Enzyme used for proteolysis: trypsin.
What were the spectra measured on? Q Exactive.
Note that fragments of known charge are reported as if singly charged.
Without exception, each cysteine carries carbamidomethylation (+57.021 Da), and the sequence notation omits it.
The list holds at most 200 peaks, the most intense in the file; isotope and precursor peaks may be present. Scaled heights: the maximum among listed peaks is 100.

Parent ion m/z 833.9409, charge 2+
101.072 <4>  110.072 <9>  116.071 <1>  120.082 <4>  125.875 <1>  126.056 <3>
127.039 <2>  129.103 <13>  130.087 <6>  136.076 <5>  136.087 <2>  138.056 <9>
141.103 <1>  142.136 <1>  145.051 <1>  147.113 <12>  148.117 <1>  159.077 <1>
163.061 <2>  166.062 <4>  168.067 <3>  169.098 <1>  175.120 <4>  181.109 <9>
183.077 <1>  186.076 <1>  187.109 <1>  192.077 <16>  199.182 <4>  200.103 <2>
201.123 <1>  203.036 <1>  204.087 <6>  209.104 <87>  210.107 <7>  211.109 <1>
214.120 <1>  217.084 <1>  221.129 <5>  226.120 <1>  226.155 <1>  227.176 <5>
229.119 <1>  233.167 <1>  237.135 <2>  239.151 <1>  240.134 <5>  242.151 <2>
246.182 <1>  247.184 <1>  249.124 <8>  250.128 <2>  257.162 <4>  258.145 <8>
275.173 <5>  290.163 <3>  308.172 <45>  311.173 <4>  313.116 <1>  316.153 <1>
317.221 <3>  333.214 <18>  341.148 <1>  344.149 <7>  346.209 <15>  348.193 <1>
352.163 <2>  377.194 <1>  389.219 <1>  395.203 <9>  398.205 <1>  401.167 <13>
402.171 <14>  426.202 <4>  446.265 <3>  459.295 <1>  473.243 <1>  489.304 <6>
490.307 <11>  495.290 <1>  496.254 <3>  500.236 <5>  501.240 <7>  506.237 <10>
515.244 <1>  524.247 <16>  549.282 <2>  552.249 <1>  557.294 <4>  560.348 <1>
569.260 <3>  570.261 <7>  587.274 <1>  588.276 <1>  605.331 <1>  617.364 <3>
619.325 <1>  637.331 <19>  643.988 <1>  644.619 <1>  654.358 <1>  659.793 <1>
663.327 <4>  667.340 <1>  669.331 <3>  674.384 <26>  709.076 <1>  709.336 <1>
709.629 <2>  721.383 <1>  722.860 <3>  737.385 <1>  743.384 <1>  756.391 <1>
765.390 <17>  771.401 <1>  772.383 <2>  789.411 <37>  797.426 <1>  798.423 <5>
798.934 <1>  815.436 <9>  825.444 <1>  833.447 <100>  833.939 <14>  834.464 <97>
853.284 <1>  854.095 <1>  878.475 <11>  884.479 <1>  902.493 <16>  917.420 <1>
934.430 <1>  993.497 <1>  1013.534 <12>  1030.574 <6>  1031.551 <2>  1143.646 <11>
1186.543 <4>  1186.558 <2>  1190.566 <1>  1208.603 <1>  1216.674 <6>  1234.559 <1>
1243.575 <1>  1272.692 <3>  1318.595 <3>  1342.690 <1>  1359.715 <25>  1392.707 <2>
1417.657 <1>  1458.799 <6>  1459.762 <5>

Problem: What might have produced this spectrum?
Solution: AHVSEIQIN(+0.98)GGTIAQK (confidence 99%)

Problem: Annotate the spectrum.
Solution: {"147.113": "y1", "275.173": "y2", "346.209": "y3", "459.295": "y4", "617.364": "y6", "674.384": "y7", "789.411": "y8", "902.493": "y9", "1143.646": "y11", "1272.692": "y12", "1359.715": "y13", "798.423": "y15++", "209.104": "b2", "308.172": "b3", "395.203": "b4", "524.247": "b5", "637.331": "b6", "765.390": "b7", "878.475": "b8", "993.497": "b9", "1208.603": "b12", "1392.707": "b14", "129.103": "y1-H2O", "130.087": "y1-NH3", "257.162": "y2-H2O", "258.145": "y2-NH3", "771.401": "y8-H2O", "772.383": "y8-NH3", "884.479": "y9-H2O", "1013.534": "y10-NH3", "1342.690": "y13-NH3", "721.383": "y14-NH3++", "290.163": "b3-H2O", "377.194": "b4-H2O", "506.237": "b5-H2O", "619.325": "b6-H2O", "181.109": "a2", "496.254": "a5", "833.939": "prec++", "159.077": "int. GT", "169.098": "int. VS-H2O", "187.109": "int. VS", "200.103": "int. AQ", "201.123": "int. IN(+0.98)-CO", "217.084": "int. SE", "229.119": "int. IN(+0.98)", "237.135": "int. HV", "242.151": "int. IQ", "316.153": "int. VSE", "101.072": "imm Q", "110.072": "imm H", "148.117": "y1 isotope", "210.107": "b2 isotope", "211.109": "b2 2nd isotope"}

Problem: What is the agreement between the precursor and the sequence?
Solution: Theory gives m/z 833.9416; the error is then -0.8 ppm.

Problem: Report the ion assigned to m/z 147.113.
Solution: mz=147.113; ion=y1; description=the last residue (K), charge 1+

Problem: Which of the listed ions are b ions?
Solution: b2, b3, b4, b5, b6, b7, b8, b9, b12 and b14.

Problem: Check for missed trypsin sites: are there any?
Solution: Missed sites: 0.